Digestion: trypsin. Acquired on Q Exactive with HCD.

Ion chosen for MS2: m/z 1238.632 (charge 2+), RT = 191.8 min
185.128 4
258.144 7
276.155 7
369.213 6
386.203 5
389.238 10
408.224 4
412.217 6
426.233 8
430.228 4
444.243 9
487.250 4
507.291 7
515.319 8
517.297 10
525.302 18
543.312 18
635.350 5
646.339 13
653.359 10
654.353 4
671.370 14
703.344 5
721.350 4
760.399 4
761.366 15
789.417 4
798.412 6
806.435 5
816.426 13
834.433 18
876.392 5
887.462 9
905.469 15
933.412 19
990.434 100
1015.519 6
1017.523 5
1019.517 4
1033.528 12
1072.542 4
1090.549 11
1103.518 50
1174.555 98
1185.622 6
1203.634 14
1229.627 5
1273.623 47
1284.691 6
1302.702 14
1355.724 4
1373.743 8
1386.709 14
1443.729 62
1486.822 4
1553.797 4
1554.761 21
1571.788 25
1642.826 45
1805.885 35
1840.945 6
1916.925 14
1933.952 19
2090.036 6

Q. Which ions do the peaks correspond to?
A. 185.13 -> b2, 258.14 -> y2-H2O, 276.16 -> y2, 369.21 -> b4-H2O, 386.20 -> internal TGVQ, 389.24 -> y3, 426.23 -> b5-H2O, 444.24 -> b5, 515.32 -> a6, 517.30 -> y4, 525.30 -> b6-H2O, 543.31 -> b6, 646.34 -> y5, 653.36 -> b7-H2O, 671.37 -> b7, 761.37 -> y6, 806.44 -> a8, 816.43 -> b8-H2O, 834.43 -> b8, 876.39 -> y7, 887.46 -> b9-H2O, 905.47 -> b9, 933.41 -> y8, 990.43 -> y9, 1015.52 -> b10-H2O, 1033.53 -> b10, 1072.54 -> b11-H2O, 1090.55 -> b11, 1103.52 -> y10, 1174.56 -> y11, 1185.62 -> b12-H2O, 1203.63 -> b12, 1229.63 -> precursor-H2O^2+, 1273.62 -> y12, 1284.69 -> b13-H2O, 1302.70 -> b13, 1355.72 -> b14-H2O, 1373.74 -> b14, 1386.71 -> y13, 1443.73 -> y14, 1486.82 -> b15, 1554.76 -> y15-NH3, 1571.79 -> y15, 1642.83 -> y16, 1805.89 -> y17, 1916.93 -> y18-NH3, 1933.95 -> y18, 2090.04 -> y20

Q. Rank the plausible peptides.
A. ALTTGVQYAQGLVALGGDDEQLEK
How sure: high
Alternative assignments: -

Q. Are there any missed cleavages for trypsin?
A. None were missed.

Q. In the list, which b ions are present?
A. b2, b5, b6, b7, b8, b9, b10, b11, b12, b13, b14 and b15.

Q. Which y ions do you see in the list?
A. y2, y3, y4, y5, y6, y7, y8, y9, y10, y11, y12, y13, y14, y15, y16, y17, y18 and y20.

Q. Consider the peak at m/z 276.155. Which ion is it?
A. That peak, m/z 276.155, is y2: the last 2 residues (EK), charge 1+.